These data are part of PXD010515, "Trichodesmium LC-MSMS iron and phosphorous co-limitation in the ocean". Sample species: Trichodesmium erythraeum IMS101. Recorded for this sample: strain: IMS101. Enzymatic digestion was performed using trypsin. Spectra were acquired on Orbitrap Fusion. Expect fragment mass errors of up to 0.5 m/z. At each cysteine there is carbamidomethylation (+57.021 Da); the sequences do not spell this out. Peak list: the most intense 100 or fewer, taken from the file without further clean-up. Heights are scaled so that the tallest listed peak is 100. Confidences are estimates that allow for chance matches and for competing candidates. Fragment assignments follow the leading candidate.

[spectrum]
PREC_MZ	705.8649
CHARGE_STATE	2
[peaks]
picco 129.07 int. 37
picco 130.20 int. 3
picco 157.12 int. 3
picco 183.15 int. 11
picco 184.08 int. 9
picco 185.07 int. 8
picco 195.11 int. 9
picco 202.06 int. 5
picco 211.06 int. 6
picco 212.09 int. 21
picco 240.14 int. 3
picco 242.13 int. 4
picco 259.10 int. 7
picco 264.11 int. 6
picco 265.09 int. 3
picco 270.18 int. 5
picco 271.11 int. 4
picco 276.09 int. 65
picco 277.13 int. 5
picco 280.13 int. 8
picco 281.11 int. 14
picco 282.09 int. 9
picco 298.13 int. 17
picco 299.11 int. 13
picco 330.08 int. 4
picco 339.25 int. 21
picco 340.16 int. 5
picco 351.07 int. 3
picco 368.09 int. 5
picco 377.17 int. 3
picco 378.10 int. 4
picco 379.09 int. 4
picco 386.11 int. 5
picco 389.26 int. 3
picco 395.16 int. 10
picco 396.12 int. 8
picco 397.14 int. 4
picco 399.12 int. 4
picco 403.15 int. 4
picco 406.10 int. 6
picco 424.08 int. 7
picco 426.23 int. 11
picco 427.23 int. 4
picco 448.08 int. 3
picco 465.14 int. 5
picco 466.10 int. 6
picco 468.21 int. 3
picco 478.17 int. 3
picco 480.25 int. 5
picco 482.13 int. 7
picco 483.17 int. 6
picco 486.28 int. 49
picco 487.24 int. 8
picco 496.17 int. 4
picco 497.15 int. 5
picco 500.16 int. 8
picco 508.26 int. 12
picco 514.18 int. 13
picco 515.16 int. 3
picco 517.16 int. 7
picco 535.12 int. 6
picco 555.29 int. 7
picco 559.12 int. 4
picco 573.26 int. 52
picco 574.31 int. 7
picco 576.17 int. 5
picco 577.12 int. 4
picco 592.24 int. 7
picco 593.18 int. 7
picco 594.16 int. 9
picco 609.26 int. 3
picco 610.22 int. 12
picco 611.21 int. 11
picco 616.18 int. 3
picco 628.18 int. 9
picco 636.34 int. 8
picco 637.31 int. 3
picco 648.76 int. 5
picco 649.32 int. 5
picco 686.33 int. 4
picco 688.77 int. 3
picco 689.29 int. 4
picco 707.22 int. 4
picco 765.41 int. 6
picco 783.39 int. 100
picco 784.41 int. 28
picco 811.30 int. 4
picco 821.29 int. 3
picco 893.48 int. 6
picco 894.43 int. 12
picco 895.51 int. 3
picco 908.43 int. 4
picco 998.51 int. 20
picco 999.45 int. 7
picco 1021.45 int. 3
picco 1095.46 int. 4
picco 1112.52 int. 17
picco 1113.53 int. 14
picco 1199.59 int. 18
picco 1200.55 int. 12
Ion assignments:
* 276.09 = y2
* 389.26 = y3
* 486.28 = y4
* 573.26 = y5
* 686.33 = y6
* 783.39 = y7
* 998.51 = y9
* 1112.52 = y10
* 1199.59 = y11
* 212.09 = b2
* 299.11 = b3
* 500.16 = b5
* 628.18 = b6
* 259.10 = y2-NH3
* 468.21 = y4-H2O
* 555.29 = y5-H2O
* 765.41 = y7-H2O
* 893.48 = y8-H2O
* 894.43 = y8-NH3
* 195.11 = b2-NH3
* 281.11 = b3-H2O
* 395.16 = b4-H2O
* 482.13 = b5-H2O
* 610.22 = b6-H2O
* 821.29 = b8-NH3
* 908.43 = b9-NH3
* 487.24 = y4 iso1
* 574.31 = y5 iso1
* 784.41 = y7 iso1
* 895.51 = y8-NH3 iso1
* 999.45 = y9 iso1
* 1113.53 = y10 iso1
* 1200.55 = y11 iso1
Best match: NPSNSQPISPIKE, probability 0.99
Intensity explained: 57%
Bond coverage: 10 of 12
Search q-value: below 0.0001
Protein match: ATP-dependent Clp protease proteolytic subunit (clpP, Q115M5)
Location: 191-203
Species: Trichodesmium erythraeum
Measured neutral mass: 1409.715 Da
Residues whose order the peaks leave open: N1-P2, K12-E13